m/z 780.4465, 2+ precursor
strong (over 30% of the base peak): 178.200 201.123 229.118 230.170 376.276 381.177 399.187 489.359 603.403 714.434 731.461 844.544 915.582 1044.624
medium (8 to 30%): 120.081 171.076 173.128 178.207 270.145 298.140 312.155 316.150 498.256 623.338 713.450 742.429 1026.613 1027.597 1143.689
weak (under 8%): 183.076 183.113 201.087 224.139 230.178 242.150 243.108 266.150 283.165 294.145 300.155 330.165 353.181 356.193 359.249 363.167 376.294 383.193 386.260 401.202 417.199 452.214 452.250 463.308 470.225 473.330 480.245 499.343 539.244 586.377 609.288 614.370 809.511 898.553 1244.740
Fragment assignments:
183.08: int. EA-H2O
201.09: int. EA
201.12: a2
229.12: b2
230.17: intact tag
242.15: int. LQ
243.11: int. QN
298.14: b3-H2O
300.16: int. VEA
312.16: int. TVE-H2O
316.15: b3
330.17: int. TVE
356.19: int. LQN
359.25: y1-NH3
376.28: y1
399.19: b4-H2O
401.20: int. TVEA
417.20: b4
489.36: y2
498.26: b5-H2O
586.38: y3-NH3
603.40: y3
713.45: y4-H2O
714.43: y4-NH3
731.46: y4
844.54: y5
898.55: y6-NH3
915.58: y6
1026.61: y7-H2O
1027.60: y7-NH3
1044.62: y7
1143.69: y8
1244.74: y9
Top candidate: DLSTVEALQNLK(+229.16)
Est. probability: 0.99
Modified residues: a TMT 6/10/11-plex tag on K12
Chemical formula: C65[13C]4H119N16[15N]O23
Theoretical neutral mass: 1558.8769 Da
Share of listed intensity explained: 75%
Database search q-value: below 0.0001
From protein: Acidic leucine-rich nuclear phosphoprotein 32 family member E (Anp32e, P97822)
Residues: 102-113
Neutral mass: 1558.878 Da
Order not shown by the fragments: D1-L2

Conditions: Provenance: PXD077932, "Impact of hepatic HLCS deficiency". The sample is from Mus musculus. The sample: run type: fraction series; material: liver; genotype: Hlcs floxed; time: 24 h fasted; tmt mix: eGFP-injected control and iCre-injected Hlcs liver knockout; fraction: 14. The peptides come from proteins digested with trypsin. The mass spectrometer used was Orbitrap Fusion Lumos, with HCD as the fragmentation method.